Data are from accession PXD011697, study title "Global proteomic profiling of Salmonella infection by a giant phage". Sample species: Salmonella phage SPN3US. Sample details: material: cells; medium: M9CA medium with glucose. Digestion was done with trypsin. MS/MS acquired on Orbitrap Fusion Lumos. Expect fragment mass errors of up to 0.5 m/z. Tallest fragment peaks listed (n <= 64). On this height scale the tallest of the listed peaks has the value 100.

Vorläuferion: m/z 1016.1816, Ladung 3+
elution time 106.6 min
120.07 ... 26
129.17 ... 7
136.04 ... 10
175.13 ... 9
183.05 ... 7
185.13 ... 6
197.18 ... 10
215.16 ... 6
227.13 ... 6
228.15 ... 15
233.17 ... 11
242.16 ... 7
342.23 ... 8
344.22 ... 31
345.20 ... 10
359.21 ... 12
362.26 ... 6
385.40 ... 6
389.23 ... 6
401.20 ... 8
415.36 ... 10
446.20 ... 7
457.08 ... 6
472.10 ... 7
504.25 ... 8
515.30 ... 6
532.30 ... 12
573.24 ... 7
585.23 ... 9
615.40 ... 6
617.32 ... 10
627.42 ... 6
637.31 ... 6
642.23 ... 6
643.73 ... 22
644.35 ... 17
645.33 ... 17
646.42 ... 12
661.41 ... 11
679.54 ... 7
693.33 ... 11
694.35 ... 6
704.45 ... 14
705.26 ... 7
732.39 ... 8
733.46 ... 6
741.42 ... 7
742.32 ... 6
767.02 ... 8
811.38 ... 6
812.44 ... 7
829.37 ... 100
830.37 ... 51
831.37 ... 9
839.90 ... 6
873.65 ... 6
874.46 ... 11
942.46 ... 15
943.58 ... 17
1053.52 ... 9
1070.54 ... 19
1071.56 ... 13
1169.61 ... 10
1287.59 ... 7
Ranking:
#1 LPSSFLPDEDQGVFLTMVQLPAGATQER (90%)
PTMs: none; Chemical formula: C135H212N34O44S; Theoretical neutral mass: 3045.5117 Da; Precursor mass error: +3.7 ppm; Backbone bonds with an ion: 11 of 27; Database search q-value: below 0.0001; Observed mass: 3045.523 Da
Assigned peaks: y1+ at 175.13, y6+ at 661.41, y7+ at 732.39, y8+ at 829.37, y8++ at 415.36, y9+ at 942.46, y10+ at 1070.54, y11+ at 1169.61, y11++ at 585.23, b5+ at 532.30, b12++ at 643.73, b13++ at 693.33, b14++ at 767.02, y8-H2O+ at 811.38, y8-NH3+ at 812.44, b6-H2O+ at 627.42, a2+ at 183.05, a5+ at 504.25, a6+ at 617.32, immonium F at 120.07, y8+ isotope at 830.37, y10+ isotope at 1071.56